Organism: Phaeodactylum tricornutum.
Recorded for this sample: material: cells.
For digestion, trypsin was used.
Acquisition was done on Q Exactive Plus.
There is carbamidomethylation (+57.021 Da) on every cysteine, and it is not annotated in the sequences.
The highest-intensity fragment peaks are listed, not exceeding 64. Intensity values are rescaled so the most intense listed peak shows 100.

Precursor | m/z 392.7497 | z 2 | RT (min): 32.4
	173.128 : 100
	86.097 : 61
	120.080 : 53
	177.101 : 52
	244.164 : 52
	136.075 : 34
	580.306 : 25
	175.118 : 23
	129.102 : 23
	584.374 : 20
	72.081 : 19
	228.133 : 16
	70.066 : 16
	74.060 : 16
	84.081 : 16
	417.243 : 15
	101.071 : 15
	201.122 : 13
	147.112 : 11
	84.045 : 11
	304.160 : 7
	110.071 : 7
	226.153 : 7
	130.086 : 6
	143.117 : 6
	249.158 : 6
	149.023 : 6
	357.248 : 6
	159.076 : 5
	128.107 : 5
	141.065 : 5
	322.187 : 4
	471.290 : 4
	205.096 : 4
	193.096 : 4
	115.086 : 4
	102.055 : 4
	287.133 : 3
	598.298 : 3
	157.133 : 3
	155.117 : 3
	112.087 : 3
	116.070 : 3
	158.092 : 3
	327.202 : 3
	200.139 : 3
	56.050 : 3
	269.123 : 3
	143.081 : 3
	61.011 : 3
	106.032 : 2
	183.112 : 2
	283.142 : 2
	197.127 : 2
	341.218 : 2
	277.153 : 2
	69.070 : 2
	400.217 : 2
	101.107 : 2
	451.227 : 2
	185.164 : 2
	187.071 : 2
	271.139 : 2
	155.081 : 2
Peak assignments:
ion	m/z
imm(P)	70.066
imm(V)	72.081
a1	74.060
imm(K-NH3)	84.081
imm(L/I)	86.097
imm(K)	101.107
y1-H2O	129.102
y1-NH3	130.086
y1	147.112
a2	173.128
b2-H2O	183.112
LN-CO internal	200.139
b2	201.122
y2-H2O	226.153
LN internal	228.133
y2	244.164
VLN internal	327.202
LNL internal	341.218
y3	357.248
y4	471.290
y5	584.374
Leading candidate: TVLNLPK [99%]
Mods: none
Chemical formula: C36H65N9O10
Share of listed intensity explained: 53%
Cleavages seen: 5 of 6
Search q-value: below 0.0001
Species: Phaeodactylum tricornutum
Precursor neutral mass: 783.485 Da
Residues the ladder does not order: T1-V2